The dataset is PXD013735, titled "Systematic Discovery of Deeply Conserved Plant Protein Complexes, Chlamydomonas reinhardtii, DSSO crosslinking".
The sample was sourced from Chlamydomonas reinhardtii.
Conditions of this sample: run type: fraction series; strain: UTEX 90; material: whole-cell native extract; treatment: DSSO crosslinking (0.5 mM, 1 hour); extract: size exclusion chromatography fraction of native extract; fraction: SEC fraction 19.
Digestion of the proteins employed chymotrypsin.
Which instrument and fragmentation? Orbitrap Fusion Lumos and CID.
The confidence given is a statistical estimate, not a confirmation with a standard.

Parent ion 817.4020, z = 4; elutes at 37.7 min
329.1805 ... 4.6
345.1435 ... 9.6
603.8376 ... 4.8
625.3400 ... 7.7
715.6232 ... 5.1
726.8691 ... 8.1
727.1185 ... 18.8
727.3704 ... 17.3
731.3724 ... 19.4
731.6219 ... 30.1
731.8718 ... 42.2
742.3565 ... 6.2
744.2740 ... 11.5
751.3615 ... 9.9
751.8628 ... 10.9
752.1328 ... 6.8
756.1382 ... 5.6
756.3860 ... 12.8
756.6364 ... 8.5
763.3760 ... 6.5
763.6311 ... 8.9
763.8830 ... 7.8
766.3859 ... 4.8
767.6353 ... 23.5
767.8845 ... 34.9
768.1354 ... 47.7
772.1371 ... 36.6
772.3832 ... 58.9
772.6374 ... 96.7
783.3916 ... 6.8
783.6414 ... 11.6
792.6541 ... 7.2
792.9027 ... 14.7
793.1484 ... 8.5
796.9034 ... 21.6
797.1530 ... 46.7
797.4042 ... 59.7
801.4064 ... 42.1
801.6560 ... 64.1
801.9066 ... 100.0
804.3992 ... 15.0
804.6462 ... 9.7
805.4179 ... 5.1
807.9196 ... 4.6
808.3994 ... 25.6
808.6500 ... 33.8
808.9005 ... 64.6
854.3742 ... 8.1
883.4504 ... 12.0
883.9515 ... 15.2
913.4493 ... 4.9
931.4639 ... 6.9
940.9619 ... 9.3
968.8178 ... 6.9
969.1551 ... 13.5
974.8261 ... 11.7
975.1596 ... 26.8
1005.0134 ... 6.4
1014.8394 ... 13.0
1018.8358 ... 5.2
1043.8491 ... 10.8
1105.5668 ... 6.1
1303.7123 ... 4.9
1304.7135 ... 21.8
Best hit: HSTKSGEETTSLKDYVTRM[Oxidation]KEGQKAIYY
Conf.: 90%
PTMs: oxidation on M19 | Calculated mass: 3265.5925 Da | Matched intensity: 30% | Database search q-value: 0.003 | Species: Chlamydomonas reinhardtii | Precursor neutral mass: 3265.579 Da | Order not fixed by the main ion series: T3-E8, T9-L12, V16-Q23, A25-I26
Fragment assignments:
801.9066,y13^2+
801.6560,parent-CH4SO^4+ isotope
801.4064,parent-CH4SO^4+
975.1596,b26^3+ isotope
883.9515,y14^2+ isotope
804.3992,y20^3+
792.9027,y13-H2O^2+
1014.8394,y26^3+
883.4504,y14^2+
974.8261,b26^3+
751.8628,b14^2+ isotope
1043.8491,y27^3+
751.3615,b14^2+
345.1435,y2
940.9619,y15^2+
1005.0134,y16^2+
742.3565,b14-H2O^2+
913.4493,b24^3+
329.1805,y5^2+